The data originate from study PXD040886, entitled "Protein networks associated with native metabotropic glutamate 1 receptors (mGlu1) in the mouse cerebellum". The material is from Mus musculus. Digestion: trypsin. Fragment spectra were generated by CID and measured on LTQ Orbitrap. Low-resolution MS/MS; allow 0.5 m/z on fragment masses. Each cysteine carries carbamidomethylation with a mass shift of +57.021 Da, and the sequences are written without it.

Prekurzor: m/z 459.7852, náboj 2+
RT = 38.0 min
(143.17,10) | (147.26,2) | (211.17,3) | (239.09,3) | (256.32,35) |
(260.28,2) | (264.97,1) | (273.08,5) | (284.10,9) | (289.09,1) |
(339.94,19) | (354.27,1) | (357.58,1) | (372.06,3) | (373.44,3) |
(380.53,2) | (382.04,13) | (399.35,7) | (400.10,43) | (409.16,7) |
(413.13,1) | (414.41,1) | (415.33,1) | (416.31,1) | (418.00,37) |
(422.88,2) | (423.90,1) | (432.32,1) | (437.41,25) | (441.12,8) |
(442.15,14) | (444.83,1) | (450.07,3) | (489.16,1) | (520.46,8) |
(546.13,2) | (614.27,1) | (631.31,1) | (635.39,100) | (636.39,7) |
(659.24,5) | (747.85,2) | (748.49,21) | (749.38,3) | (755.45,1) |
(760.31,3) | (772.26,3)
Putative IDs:
1) AVIDFLLK: 50%
2) AVLDFLLK: 50%
Leucine and isoleucine cannot be told apart here.
Measured neutral mass: 917.556 Da
Peak labels under the best match:
| m/z | ion |
|---|---|
| 373.44 | y3 |
| 520.46 | y4 |
| 635.39 | y5 |
| 748.49 | y6 |
| 284.10 | b3 |
| 399.35 | b4 |
| 659.24 | b6 |
| 143.17 | a2 |
| 256.32 | a3 |
| 636.39 | y5 isotope |
| 749.38 | y6 isotope |